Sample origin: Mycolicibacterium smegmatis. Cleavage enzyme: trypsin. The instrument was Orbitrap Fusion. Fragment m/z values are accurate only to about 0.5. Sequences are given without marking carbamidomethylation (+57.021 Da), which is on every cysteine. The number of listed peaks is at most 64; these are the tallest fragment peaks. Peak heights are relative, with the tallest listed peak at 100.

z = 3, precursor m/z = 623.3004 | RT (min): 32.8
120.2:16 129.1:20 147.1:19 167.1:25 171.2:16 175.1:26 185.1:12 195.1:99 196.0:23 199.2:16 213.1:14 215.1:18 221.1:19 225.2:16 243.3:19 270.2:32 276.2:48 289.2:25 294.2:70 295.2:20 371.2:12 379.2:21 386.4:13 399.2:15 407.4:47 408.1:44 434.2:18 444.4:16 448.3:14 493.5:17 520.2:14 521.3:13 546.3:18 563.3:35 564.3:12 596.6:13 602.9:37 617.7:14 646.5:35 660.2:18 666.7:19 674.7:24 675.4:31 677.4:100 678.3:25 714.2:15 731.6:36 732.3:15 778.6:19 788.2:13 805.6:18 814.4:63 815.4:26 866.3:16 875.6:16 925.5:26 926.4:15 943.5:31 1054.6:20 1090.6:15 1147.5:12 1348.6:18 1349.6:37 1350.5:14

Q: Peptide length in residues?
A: A total of 17 residues.

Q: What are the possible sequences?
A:
1. HGVILGSGGFEHNEQMR (99%)

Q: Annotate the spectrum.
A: 677.4 -> y5, 195.1 -> b2, 294.2 -> b3, 814.4 -> y6, 276.2 -> b3-H2O, 407.4 -> b4, 602.9 -> y10^2, 731.6 -> y13^2, 646.5 -> y11^2, 563.3 -> y4, 943.5 -> y7, 815.4 -> y6 isotope, 175.1 -> y1, 925.5 -> b10 or y7-H2O, 167.1 -> a2, 678.3 -> y5 isotope, 289.2 -> y2-NH3 or b6^2, 674.7 -> y12^2, 1054.6 -> b11, 778.6 -> b9, 1348.6 -> y12, 434.2 -> y3, 866.3 -> y16^2, 120.2 -> imm. F, 1090.6 -> y8, 617.7 -> precursor-H2O^3, 596.6 -> b12^2, 788.2 -> y14^2, 1147.5 -> y9, 564.3 -> y4 isotope

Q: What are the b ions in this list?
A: b2, b3, b4, b9, b11 and b12.